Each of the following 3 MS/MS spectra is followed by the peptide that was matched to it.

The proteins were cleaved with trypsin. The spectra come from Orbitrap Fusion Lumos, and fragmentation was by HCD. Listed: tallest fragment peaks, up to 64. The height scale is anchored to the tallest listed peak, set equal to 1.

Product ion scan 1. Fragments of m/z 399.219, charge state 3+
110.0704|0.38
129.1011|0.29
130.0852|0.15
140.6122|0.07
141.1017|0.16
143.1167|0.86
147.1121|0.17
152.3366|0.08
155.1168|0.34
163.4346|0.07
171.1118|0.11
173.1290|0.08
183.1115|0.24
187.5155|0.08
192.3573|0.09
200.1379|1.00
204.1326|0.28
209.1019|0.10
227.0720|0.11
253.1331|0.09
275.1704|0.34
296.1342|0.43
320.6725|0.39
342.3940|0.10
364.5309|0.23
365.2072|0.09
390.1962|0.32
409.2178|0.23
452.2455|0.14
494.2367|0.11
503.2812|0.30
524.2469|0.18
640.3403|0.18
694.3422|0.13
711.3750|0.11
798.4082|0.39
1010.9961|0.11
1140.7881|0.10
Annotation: 147.1121: y1 +K, 204.1326: y2 +G, 275.1704: y3 +A, 390.1962: y4 +D, 503.2812: y5 +I, 640.3403: y6 +H, 320.6725: y6(2+), 711.3750: y7 +A, 798.4082: y8 +S, 129.1011: y1-H2O, 130.0852: y1-NH3, 694.3422: y7-NH3, 200.1379: a2, 143.1167: int(IG-CO), 171.1118: int(IG), 209.1019: int(AH), 296.1342: int(SAH), 409.2178: int(ISAH), 110.0704: imm. H
Best candidate: NIGISAHIDAGK, probability 99%
Elemental formula: C51H86N16O17; Calculated monoisotopic mass: 1194.6357 Da; Backbone bonds with an ion: 8 of 11; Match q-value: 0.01; Measured neutral mass: 1194.635 Da

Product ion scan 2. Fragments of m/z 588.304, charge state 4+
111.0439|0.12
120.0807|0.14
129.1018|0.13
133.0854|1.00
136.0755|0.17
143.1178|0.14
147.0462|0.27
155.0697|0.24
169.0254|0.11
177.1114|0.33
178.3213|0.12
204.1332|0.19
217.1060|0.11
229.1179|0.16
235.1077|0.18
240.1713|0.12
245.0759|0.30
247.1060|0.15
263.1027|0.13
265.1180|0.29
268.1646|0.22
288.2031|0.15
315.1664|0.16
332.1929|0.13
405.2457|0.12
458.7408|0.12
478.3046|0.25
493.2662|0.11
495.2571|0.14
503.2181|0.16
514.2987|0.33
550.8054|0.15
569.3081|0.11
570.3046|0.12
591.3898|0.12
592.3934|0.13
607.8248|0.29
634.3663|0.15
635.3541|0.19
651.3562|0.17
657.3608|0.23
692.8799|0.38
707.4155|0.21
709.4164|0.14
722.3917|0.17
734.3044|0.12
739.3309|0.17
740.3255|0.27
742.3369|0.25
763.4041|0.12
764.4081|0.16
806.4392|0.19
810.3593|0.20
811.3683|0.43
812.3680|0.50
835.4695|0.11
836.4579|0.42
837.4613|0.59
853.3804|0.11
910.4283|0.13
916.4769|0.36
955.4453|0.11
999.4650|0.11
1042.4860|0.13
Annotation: 288.2031: y2 +LR, 514.2987: y4 +PE, 651.3562: y5 +H, 722.3917: y6 +A, 916.4769: y8 +GH, 458.7408: y8(2+), 550.8054: y10(2+) +AL, 607.8248: y11(2+) +N, 657.3608: y12(2+) +V, 692.8799: y13(2+) +A, 806.4392: y16(2+) +GGI, 739.3309: b6, 853.3804: b8 +GG, 503.2181: b4-H2O, 265.1180: a2, 120.0807: imm. F, 136.0755: imm. Y
Best candidate: EYIDFAGGIAVNALGHAHPELR, probability 99%
Elemental formula: C106H160N30O31; Calculated monoisotopic mass: 2349.1866 Da; Backbone bonds with an ion: 11 of 21; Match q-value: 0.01; Measured neutral mass: 2349.187 Da

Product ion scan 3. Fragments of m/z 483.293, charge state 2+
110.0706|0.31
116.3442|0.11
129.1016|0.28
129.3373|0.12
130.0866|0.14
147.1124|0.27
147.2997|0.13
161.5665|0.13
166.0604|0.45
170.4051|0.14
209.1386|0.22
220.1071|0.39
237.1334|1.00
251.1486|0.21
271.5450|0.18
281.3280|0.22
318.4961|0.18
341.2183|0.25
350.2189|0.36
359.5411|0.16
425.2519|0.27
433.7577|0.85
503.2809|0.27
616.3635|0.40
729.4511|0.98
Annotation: 147.1124: y1 +K, 503.2809: y4 +NLE, 616.3635: y5 +I, 729.4511: y6 +I, 433.7577: y7(2+) +H, 237.1334: b2 +VH, 350.2189: b3 +I, 129.1016: y1-H2O, 130.0866: y1-NH3, 209.1386: a2, 251.1486: int(HI), 341.2183: int(IIN), 110.0706: imm. H
Best candidate: VHIINLEK, probability 90%
Elemental formula: C44H76N12O12; Calculated monoisotopic mass: 964.5706 Da; Backbone bonds with an ion: 5 of 7; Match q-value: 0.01; Measured neutral mass: 964.571 Da